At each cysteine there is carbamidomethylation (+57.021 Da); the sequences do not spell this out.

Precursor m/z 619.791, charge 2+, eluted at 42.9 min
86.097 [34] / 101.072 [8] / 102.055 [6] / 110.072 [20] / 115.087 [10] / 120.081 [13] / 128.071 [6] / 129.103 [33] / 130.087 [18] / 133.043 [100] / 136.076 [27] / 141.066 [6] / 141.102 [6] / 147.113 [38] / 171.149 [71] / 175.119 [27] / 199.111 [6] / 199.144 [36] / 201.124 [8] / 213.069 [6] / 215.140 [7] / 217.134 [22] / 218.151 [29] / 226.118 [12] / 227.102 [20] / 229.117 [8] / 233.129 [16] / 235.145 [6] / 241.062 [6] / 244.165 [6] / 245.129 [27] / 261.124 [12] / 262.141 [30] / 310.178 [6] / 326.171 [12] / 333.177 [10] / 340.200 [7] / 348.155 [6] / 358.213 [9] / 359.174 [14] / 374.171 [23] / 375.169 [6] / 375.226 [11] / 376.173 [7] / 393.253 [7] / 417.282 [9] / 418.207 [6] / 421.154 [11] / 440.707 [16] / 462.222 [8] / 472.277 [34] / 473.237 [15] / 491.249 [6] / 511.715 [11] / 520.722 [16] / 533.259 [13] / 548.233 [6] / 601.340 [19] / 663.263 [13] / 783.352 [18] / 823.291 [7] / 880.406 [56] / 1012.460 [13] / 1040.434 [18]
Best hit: VVCPYSAEDAK (99%)
Theoretical neutral mass: 1237.5649 Da; Matched intensity: 53%; Bonds covered: 8 of 10; From protein: Pyruvate dehydrogenase E1 component subunit beta, mitochondrial (pdhb-1, O44451); Position in protein: 166-176; Taxon: Caenorhabditis elegans; Order not shown by the fragments: Y5-S6
Matched peaks: 102.055 = imm(E), 129.103 = y1-H2O+, 130.087 = y1-NH3+, 133.043 = imm(C(cam)), 136.076 = imm(Y), 147.113 = y1+, 171.149 = a2+, 199.144 = b2+, 201.124 = y2-NH3+, 218.151 = y2+, 333.177 = y3+, 348.155 = internal-PYS, 359.174 = b3+, 421.154 = internal-CPY, 440.707 = y8++, 462.222 = y4+, 511.715 = y9-H2O++, 520.722 = y9++, 533.259 = y5+, 548.233 = internal-PYSAE, 663.263 = internal-PYSAED, 783.352 = y7+, 880.406 = y8+, 1040.434 = y9+

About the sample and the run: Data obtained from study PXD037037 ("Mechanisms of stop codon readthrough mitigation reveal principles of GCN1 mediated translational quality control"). Species in the dataset: Caenorhabditis elegans and Homo sapiens. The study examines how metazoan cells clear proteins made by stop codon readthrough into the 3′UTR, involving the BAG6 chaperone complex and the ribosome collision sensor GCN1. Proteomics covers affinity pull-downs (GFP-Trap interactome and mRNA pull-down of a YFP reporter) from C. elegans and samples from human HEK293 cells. Proteins were proteolysed with trypsin. MS2 spectra: HCD, acquired on Q Exactive HF.